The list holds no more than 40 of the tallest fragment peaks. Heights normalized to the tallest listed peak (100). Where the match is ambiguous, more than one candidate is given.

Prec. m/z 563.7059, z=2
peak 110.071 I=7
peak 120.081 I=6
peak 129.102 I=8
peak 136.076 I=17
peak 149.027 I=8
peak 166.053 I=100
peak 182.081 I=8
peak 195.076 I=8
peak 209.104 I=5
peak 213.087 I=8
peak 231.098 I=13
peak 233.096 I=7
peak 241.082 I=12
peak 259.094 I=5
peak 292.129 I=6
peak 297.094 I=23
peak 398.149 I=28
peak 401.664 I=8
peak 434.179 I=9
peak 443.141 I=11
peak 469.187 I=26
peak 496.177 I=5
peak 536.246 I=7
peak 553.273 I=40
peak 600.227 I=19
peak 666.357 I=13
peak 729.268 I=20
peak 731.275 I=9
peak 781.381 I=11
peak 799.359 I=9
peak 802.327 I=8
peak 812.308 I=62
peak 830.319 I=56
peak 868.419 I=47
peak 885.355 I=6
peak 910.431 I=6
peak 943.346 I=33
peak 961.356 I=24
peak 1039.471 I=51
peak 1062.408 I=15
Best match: MEHAMETMM[+15.9949] (firm, 99%)
Mods: oxidation on M9 | Elemental formula: C43H71N11O16S4 | Precursor error: +0.8 ppm | Explained intensity: 57% | Bond coverage: 6 of 8 | Taxon: Homo sapiens | Observed mass: 1125.397 Da | Residues the ladder does not order: M1-H3
Marked peaks:
ion	m/z
y(1)+ +M[+15.9949]	166.053
y(2)+ +M	297.094
b(3)+ +MEH	398.149
b(4)+ +A	469.187
b(5)+ +M	600.227
b(6)+ +E	729.268
b(7)+ +T	830.319
b(8)+ +M	961.356
b(7)-H2O+	812.308
b(8)-H2O+	943.346
a(2)+	233.096
a(7)+	802.327
internal-HA	209.104
internal-ET-H2O	213.087
internal-ET	231.098
immonium H	110.071
Looks chimeric with: EESDLSRQY (2+), giving y(1)+ 182.081, b(2)+ 259.094, y(4)+ 553.273, y(5)+ 666.357, y(6)+ 781.381, y(7)+ 868.419

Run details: Biological source: Homo sapiens. Recorded for this sample: material: primary tumor tissue (large intestine); clinical group: colorectal adenocarcinoma; extract: HLA class I peptides (W6/32 immunoprecipitation). Protease treatment was omitted before the peptides were measured. The mass spectrometer used for acquisition was Orbitrap Ascend.